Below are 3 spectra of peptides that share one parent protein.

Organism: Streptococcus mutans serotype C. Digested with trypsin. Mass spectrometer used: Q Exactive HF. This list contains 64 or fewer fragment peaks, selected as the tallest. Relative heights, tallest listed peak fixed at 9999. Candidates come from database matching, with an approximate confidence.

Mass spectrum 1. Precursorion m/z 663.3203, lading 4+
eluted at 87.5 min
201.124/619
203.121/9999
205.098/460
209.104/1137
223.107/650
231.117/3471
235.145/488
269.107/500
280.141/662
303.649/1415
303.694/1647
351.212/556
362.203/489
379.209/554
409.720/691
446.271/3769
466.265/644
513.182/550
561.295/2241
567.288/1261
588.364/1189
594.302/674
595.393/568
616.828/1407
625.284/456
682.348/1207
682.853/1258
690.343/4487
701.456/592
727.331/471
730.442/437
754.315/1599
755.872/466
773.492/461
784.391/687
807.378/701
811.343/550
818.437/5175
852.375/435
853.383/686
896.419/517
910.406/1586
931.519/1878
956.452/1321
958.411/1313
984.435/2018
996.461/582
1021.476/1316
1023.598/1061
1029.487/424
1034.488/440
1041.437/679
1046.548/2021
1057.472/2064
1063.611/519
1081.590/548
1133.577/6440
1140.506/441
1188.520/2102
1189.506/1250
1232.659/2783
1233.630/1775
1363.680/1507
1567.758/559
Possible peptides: {"VMVAAHMDEVGFMVSDIKEDGTLR": 0.99}
Peaks accounted for:
201.124/619 <?>
203.121/9999 <a2>
205.098/460 <int. GF>
209.104/1137 <int. AH>
223.107/650 <?>
231.117/3471 <b2>
235.145/488 <?>
269.107/500 <int. HM>
280.141/662 <int. AAH>
303.649/1415 <?>
303.694/1647 <?>
351.212/556 <?>
362.203/489 <?>
379.209/554 <int. VAAH>
409.720/691 <y7 2+>
446.271/3769 <y4>
466.265/644 <y8 2+>
513.182/550 <?>
561.295/2241 <y5>
567.288/1261 <y10 2+>
588.364/1189 <?>
594.302/674 <?>
595.393/568 <?>
616.828/1407 <y11 2+>
625.284/456 <?>
682.348/1207 <y12 2+>
682.853/1258 <y12 2+ M+1>
690.343/4487 <y6>
701.456/592 <?>
727.331/471 <?>
730.442/437 <?>
754.315/1599 <?>
755.872/466 <y13 2+>
773.492/461 <?>
784.391/687 <y14 2+>
807.378/701 <y22 3+>
811.343/550 <?>
818.437/5175 <y7>
852.375/435 <?>
853.383/686 <?>
896.419/517 <?>
910.406/1586 <?>
931.519/1878 <y8>
956.452/1321 <?>
958.411/1313 <?>
984.435/2018 <b9>
996.461/582 <?>
1021.476/1316 <y18 2+>
1023.598/1061 <?>
1029.487/424 <?>
1034.488/440 <?>
1041.437/679 <?>
1046.548/2021 <y9>
1057.472/2064 <?>
1063.611/519 <?>
1081.590/548 <?>
1133.577/6440 <y10>
1140.506/441 <b11>
1188.520/2102 <?>
1189.506/1250 <?>
1232.659/2783 <y11>
1233.630/1775 <?>
1363.680/1507 <y12>
1567.758/559 <y14>

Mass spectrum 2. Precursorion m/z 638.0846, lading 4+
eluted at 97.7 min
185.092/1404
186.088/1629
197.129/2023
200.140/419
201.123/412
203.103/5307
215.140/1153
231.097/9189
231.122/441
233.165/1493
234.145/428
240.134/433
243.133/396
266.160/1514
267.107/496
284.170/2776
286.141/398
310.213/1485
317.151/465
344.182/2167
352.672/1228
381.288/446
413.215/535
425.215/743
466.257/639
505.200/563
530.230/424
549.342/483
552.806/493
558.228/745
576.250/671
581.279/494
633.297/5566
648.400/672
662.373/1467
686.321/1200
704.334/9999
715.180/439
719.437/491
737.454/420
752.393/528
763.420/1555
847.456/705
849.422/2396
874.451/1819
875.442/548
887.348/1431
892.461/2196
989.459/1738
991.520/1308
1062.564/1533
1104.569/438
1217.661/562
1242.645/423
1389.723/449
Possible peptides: {"TELFDKIKEITELDGIAGYEHK": 0.99}
Peaks accounted for:
185.092/1404 <?>
186.088/1629 <?>
197.129/2023 <int. IT-H2O>
200.140/419 <?>
201.123/412 <?>
203.103/5307 <a2>
215.140/1153 <int. IT>
231.097/9189 <b2>
231.122/441 <?>
233.165/1493 <?>
234.145/428 <?>
240.134/433 <?>
243.133/396 <int. EL>
266.160/1514 <y2-H2O>
267.107/496 <int. EH>
284.170/2776 <y2>
286.141/398 <int. LDG>
310.213/1485 <?>
317.151/465 <y5 2+>
344.182/2167 <b3>
352.672/1228 <y6 2+>
381.288/446 <?>
413.215/535 <y3>
425.215/743 <?>
466.257/639 <?>
505.200/563 <?>
530.230/424 <?>
549.342/483 <?>
552.806/493 <b9 2+>
558.228/745 <?>
576.250/671 <?>
581.279/494 <?>
633.297/5566 <y5>
648.400/672 <?>
662.373/1467 <?>
686.321/1200 <y6-H2O>
704.334/9999 <y6>
715.180/439 <?>
719.437/491 <?>
737.454/420 <?>
752.393/528 <?>
763.420/1555 <?>
847.456/705 <b7>
849.422/2396 <?>
874.451/1819 <y8>
875.442/548 <?>
887.348/1431 <?>
892.461/2196 <?>
989.459/1738 <y9>
991.520/1308 <?>
1062.564/1533 <?>
1104.569/438 <?>
1217.661/562 <b10>
1242.645/423 <?>
1389.723/449 <?>

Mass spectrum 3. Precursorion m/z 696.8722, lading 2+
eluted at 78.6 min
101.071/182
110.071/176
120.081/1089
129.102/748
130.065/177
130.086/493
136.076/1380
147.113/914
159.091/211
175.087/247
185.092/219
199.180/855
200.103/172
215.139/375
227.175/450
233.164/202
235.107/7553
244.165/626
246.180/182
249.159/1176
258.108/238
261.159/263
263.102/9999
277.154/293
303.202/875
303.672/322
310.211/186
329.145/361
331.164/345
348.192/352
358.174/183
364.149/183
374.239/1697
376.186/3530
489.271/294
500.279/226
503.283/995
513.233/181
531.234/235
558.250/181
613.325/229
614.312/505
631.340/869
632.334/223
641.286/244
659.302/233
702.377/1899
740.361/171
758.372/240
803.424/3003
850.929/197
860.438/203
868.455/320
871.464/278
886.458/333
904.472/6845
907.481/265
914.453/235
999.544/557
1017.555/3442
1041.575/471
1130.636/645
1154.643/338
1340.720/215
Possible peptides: {"DFLLTTAQEAGVK": 0.99}
Peaks accounted for:
101.071/182 <imm Q>
110.071/176 <?>
120.081/1089 <imm F>
129.102/748 <y1-H2O>
130.065/177 <?>
130.086/493 <y1-NH3>
136.076/1380 <?>
147.113/914 <y1>
159.091/211 <?>
175.087/247 <?>
185.092/219 <?>
199.180/855 <int. LL-CO>
200.103/172 <int. AQ>
215.139/375 <int. LT>
227.175/450 <int. LL>
233.164/202 <int. FL-CO>
235.107/7553 <a2>
244.165/626 <?>
246.180/182 <y2>
249.159/1176 <?>
258.108/238 <int. QE>
261.159/263 <int. FL>
263.102/9999 <b2>
277.154/293 <?>
303.202/875 <y3>
303.672/322 <?>
310.211/186 <?>
329.145/361 <int. AQE>
331.164/345 <?>
348.192/352 <a3>
358.174/183 <b3-H2O>
364.149/183 <?>
374.239/1697 <y4>
376.186/3530 <b3>
489.271/294 <b4>
500.279/226 <y10-H2O 2+>
503.283/995 <y5>
513.233/181 <?>
531.234/235 <?>
558.250/181 <?>
613.325/229 <y6-H2O>
614.312/505 <y6-NH3>
631.340/869 <y6>
632.334/223 <?>
641.286/244 <?>
659.302/233 <?>
702.377/1899 <y7>
740.361/171 <?>
758.372/240 <?>
803.424/3003 <y8>
850.929/197 <?>
860.438/203 <?>
868.455/320 <?>
871.464/278 <?>
886.458/333 <y9-H2O>
904.472/6845 <y9>
907.481/265 <?>
914.453/235 <?>
999.544/557 <y10-H2O>
1017.555/3442 <y10>
1041.575/471 <?>
1130.636/645 <y11>
1154.643/338 <?>
1340.720/215 <?>

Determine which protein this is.
Glutamyl aminopeptidase (pepA, A0AAX1K2Q9).

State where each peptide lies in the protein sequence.
TELFDKIKEITELDGIAGYEHK (2-23), VMVAAHMDEVGFMVSDIKEDGTLR (61-84), DFLLTTAQEAGVK (272-284).

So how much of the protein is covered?
59 of 355 residues covered (17%).